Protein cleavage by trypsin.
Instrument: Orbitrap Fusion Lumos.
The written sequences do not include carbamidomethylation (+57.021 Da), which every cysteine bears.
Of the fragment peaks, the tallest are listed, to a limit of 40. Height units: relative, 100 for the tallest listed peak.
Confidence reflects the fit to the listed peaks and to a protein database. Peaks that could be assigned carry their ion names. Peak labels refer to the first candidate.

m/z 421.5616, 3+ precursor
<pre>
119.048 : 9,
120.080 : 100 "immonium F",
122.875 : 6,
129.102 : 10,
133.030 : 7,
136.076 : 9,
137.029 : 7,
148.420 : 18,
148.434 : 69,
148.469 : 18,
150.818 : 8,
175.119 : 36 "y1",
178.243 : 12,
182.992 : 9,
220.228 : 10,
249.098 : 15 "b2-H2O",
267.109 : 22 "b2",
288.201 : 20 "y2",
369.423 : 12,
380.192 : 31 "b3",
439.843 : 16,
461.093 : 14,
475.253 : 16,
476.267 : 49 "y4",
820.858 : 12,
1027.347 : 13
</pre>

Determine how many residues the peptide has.
Residues: 10.

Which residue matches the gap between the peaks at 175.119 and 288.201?
The residue mass of leucine or isoleucine (L/I) is 113.084, which matches the gap of 113.082.

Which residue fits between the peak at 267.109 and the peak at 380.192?
Observed 113.083, residue mass 113.084, matched to leucine or isoleucine (L/I).

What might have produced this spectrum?
EHLIFFGMLR
Est. probability: 99%

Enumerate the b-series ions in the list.
b2 and b3.

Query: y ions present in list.
y1, y2 and y4.

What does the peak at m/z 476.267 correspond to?
The peak at m/z 476.267 is assigned to y4, which represents the last 4 residues (GMLR), charge 1+.

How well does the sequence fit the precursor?
Error -0.9 ppm vs. calculated m/z 421.5620.